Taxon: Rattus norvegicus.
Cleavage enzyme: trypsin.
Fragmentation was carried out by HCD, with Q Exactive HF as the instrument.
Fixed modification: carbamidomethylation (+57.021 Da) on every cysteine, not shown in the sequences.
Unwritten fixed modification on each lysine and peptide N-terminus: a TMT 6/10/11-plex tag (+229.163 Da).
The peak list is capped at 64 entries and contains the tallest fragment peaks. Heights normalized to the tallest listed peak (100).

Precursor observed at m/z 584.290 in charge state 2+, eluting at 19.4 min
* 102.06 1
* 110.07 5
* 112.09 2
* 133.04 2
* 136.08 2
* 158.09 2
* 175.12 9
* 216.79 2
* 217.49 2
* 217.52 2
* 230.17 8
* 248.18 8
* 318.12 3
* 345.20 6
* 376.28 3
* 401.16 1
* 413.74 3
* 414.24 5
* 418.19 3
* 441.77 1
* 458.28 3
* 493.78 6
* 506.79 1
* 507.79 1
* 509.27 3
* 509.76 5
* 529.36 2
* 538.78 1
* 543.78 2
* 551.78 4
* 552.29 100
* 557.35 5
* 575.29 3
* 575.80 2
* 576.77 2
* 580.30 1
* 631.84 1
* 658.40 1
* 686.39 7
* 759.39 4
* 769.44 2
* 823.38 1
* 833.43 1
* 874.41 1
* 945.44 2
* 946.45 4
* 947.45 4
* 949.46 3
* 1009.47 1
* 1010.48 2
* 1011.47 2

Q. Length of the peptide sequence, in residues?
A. 7 residues in total.

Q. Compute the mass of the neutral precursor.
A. Take the m/z, subtract 1.00728, multiply what remains by 2, and you get 1166.565 Da.

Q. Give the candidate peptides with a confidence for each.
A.
* DLVEM(ox)CR: almost certain, 99%

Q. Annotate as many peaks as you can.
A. {"175.12": "y1", "823.38": "y6", "345.20": "b1", "458.28": "b2", "557.35": "b3", "686.39": "b4", "833.43": "b5", "158.09": "y1-17", "318.12": "y2-17", "418.19": "y3-64", "759.39": "y6-64", "529.36": "a3", "658.40": "a4", "552.29": "parent-64^2+", "575.29": "parent-18^2+", "102.06": "imm. E", "112.09": "imm. R-17", "133.04": "imm. C(cam)", "230.17": "intact tag"}